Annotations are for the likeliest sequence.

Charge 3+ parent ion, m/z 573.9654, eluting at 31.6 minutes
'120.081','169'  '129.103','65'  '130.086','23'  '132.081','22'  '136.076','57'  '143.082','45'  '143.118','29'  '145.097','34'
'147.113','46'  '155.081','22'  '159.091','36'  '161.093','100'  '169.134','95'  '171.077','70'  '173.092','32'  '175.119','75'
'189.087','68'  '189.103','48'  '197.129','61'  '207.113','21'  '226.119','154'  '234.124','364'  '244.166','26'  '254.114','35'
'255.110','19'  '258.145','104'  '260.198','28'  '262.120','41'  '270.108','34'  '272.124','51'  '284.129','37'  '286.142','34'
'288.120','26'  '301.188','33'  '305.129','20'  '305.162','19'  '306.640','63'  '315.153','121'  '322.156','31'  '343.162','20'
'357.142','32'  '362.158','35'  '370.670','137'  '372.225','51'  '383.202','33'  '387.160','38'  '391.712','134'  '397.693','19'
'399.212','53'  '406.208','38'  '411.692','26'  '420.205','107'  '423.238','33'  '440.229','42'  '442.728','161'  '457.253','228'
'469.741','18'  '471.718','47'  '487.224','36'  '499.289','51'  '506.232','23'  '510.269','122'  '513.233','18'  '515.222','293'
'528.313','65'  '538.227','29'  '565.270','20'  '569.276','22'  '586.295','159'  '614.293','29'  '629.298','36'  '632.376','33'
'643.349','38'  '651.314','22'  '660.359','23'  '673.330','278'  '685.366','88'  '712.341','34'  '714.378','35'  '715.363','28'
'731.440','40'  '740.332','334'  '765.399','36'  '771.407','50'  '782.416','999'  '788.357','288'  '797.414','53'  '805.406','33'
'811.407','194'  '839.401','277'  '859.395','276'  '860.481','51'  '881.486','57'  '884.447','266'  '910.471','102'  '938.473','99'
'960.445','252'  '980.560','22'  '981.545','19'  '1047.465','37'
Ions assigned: 175.119 y1 +R | 457.253 y4 +GPQ | 586.295 y5 +E | 685.366 y6 +V | 782.416 y7 +P | 391.712 y7^2 | 881.486 y8 +V | 980.560 y9 +V | 387.160 b3 +DRD | 515.222 b4 +Q | 306.640 b5^2 +P | 740.332 b6 +Q | 370.670 b6^2 | 839.401 b7 +V | 420.205 b7^2 | 938.473 b8 +V | 469.741 b8^2 | 383.202 y3-NH3 | 440.229 y4-NH3 | 255.110 b2-NH3 | 362.158 b6-NH3^2 | 411.692 b7-NH3^2 | 487.224 a4 | 712.341 a6 | 811.407 a7 | 910.471 a8 | 286.142 internal VEG
Rank 1: DRDQPQVVPVEGPQR 0.99
Modified residues: none | Share of listed intensity explained: 43% | Cleavages seen: 10 of 14 | Neutral mass: 1718.874 Da | Residues the ladder does not order: D1-D3, G12-Q14
Another precursor seems to contribute: TSTADYSTFR (2+), giving 189.087 b2 | 423.238 y3 | 510.269 y4 | 673.330 y5 | 788.357 y6 | 859.395 y7 | 960.445 y8

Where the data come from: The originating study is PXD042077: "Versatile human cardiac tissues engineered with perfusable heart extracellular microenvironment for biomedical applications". Sampled organism(s): Sus scrofa domesticus. Experimental condition: material: decellularized heart extracellular matrix hydrogel. enzyme=trypsin. Acquired on Q Exactive HF with HCD.